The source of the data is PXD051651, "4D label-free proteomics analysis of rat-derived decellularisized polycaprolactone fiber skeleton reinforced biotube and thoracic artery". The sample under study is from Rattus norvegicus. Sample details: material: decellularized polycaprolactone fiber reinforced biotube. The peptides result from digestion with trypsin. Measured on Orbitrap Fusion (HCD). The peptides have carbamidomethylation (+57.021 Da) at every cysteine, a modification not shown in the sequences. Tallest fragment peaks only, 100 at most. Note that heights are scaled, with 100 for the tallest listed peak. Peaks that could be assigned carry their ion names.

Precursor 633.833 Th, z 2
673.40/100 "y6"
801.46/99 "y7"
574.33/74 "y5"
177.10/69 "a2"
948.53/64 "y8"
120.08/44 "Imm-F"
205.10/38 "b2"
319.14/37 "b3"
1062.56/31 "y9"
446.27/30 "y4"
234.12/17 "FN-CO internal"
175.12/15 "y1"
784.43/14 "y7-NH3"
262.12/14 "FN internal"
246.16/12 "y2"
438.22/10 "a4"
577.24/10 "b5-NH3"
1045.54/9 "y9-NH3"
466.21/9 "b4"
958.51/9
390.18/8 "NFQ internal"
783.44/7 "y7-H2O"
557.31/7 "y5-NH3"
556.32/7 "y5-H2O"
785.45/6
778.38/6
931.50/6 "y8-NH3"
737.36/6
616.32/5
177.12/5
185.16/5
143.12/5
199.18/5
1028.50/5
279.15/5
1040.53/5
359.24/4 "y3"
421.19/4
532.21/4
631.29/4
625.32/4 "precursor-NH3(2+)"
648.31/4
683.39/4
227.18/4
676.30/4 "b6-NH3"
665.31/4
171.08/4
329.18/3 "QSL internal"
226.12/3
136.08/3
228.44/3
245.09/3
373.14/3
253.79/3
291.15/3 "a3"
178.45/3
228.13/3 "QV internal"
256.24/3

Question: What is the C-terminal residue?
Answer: Arginine, i.e. R.

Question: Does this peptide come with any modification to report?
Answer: The answer is no.

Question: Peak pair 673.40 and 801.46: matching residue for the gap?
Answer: Spacing 128.06 -> glutamine (Q), residue mass 128.06.

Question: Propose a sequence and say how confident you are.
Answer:
  GFNFQVQSLAR, probability 0.99

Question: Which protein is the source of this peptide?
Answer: Proteoglycan 3 (Predicted) (Prg3, A6HMS6), residues 143 to 153.

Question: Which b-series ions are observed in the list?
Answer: b2, b3 and b4.

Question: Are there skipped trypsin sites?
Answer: Missed sites: 0.